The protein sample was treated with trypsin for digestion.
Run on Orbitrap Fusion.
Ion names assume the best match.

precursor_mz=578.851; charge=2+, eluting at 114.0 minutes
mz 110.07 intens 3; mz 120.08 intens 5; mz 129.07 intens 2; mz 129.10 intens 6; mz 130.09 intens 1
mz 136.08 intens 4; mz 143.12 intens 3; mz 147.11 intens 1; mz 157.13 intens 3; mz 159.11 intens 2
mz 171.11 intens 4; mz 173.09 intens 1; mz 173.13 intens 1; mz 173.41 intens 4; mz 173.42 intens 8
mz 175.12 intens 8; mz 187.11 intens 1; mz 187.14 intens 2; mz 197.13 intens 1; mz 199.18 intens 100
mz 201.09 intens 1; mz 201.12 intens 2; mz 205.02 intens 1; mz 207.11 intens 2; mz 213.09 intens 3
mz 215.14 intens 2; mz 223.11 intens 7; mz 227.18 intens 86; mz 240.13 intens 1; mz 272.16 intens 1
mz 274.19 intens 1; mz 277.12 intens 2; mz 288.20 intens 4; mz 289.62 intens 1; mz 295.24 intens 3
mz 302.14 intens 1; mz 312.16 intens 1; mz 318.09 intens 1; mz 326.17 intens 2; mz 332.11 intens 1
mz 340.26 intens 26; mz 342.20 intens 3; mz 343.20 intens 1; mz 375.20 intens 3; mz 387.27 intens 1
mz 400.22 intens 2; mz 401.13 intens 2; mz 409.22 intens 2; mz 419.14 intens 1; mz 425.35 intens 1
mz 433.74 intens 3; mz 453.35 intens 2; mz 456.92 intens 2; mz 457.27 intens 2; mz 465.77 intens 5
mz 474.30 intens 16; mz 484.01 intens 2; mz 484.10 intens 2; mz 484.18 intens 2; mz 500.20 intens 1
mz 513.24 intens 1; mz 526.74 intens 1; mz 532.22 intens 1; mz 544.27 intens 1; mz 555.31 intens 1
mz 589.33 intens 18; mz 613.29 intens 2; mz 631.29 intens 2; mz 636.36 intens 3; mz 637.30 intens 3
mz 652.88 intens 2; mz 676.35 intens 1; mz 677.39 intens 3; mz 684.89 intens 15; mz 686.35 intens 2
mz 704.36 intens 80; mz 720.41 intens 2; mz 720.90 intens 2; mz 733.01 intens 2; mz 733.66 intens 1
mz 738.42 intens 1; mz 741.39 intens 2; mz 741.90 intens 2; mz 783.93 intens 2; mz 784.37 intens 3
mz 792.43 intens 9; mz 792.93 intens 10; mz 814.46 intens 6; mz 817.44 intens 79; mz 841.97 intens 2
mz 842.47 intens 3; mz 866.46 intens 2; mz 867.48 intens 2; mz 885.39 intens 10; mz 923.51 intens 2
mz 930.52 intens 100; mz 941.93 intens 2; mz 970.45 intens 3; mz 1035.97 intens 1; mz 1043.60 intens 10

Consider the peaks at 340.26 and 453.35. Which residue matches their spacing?
The two peaks differ by 113.09; this matches leucine or isoleucine (L/I), residue mass 113.08.

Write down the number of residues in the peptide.
Its length is 10 residues.

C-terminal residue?
Arginine (R).

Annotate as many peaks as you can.
930.52 is y8; 199.18 is a2; 227.18 is b2; 704.36 is y6; 817.44 is y7; 340.26 is b3; 589.33 is y5; 474.30 is y4; 1043.60 is y9; 175.12 is y1; 465.77 is y8++; 342.20 is internal-LID; 686.35 is y6-H2O; 453.35 is b4; 409.22 is y7++; 201.12 is internal-SI; 400.22 is y7-H2O++; 387.27 is y3; 425.35 is a4; 274.19 is y2; 318.09 is internal-DDS; 173.13 is internal-SI-CO

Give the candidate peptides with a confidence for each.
{"LLLIDDSIVR": 0.99}

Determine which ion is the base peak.
m/z 930.52 is identified as y8, representing the last 8 residues (LIDDSIVR), charge 1+.

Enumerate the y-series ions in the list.
y1, y2, y3, y4, y5, y6, y7, y8 and y9.

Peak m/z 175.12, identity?
The peak at m/z 175.12 is the ion y1, which here means the last residue (R), charge 1+.

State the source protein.
Amidophosphoribosyltransferase (ABID13_000057, A0A3E2VFL1, Enterocloster citroniae), residues 339 to 348 (not unique: other genes encoding it, 2).